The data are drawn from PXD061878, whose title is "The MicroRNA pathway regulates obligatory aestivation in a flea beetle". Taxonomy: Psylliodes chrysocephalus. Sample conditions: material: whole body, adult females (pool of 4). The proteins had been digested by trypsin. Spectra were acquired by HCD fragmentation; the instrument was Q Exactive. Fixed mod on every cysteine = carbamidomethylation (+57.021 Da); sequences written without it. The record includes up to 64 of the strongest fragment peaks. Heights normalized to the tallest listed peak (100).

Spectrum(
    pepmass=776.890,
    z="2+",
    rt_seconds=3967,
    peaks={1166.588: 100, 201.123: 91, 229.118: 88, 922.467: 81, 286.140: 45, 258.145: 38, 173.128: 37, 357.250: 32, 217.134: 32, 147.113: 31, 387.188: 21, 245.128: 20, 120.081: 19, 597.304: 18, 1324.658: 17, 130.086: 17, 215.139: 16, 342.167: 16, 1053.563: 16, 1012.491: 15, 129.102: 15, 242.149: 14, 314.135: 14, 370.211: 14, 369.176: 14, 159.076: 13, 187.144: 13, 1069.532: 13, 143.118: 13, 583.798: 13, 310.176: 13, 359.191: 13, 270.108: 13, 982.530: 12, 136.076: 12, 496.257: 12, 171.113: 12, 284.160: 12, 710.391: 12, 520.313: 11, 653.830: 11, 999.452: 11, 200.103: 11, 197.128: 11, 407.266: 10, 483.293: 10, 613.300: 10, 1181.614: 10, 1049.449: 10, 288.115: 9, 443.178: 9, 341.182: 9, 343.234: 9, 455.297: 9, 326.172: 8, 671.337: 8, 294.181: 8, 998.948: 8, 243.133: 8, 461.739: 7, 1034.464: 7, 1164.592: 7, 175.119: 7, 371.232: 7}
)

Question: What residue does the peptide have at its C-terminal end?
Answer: Lysine, symbol K.

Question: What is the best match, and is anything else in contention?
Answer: VEGTPFPDITWYK (confidence 0.99)

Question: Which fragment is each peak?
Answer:
m/z 147.113: y1 +K
m/z 310.176: y2 +Y
m/z 496.257: y3 +W
m/z 597.304: y4 +T
m/z 710.391: y5 +I
m/z 922.467: y7 +PD
m/z 461.739: y7^2
m/z 1069.532: y8 +F
m/z 1166.588: y9 +P
m/z 583.798: y9^2
m/z 1324.658: y11 +GT
m/z 229.118: b2 +VE
m/z 286.140: b3 +G
m/z 387.188: b4 +T
m/z 129.102: y1-H2O
m/z 130.086: y1-NH3
m/z 653.830: y11-H2O^2
m/z 369.176: b4-H2O
m/z 613.300: b6-H2O
m/z 201.123: a2
m/z 258.145: a3
m/z 359.191: a4
m/z 159.076: int. GT
m/z 187.144: int. IT-CO
m/z 197.128: int. IT-H2O
m/z 215.139: int. IT
m/z 217.134: int. PF-CO
m/z 245.128: int. PF
m/z 326.172: int. PDI
m/z 671.337: int. PFPDIT
m/z 120.081: imm F
m/z 136.076: imm Y

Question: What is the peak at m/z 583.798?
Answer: Peak m/z 583.798 -> y9^2: the last 9 residues (PFPDITWYK), charge 2+.